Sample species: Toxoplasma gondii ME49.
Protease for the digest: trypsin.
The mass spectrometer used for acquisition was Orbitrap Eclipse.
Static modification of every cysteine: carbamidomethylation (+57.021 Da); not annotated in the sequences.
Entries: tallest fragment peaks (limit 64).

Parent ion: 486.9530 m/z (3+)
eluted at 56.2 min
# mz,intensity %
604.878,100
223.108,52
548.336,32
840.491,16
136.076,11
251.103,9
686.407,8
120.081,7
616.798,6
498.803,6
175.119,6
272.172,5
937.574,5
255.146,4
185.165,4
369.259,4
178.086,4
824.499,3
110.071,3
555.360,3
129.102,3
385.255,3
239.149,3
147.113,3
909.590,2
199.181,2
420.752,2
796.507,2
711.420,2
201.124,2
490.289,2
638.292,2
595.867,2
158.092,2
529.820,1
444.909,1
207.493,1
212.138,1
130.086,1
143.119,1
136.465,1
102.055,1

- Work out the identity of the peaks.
  y1 175.119, y2 272.172, y3 385.255, y5 555.360, y8 840.491, y8++ 420.752, y9++ 498.803, y10++ 548.336, y11++ 604.878, y12++ 686.407, b2 251.103, y1-NH3 158.092, y2-NH3 255.146, y9-NH3++ 490.289, y11-H2O++ 595.867, a2 223.108, internal-LVR 369.259, immonium Y 136.076

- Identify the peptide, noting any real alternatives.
  SYLVRPSTGIIPR
Conf.: confident
Could also be: none

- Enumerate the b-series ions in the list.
  b2.

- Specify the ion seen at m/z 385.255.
  The ion at m/z 385.255 is y3, corresponding to the last 3 residues (IPR), charge 1+.

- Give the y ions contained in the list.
  y1, y2, y3, y5, y8, y9, y10, y11 and y12.

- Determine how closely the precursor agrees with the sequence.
  The expected m/z is 486.9524, making the error +1.2 ppm.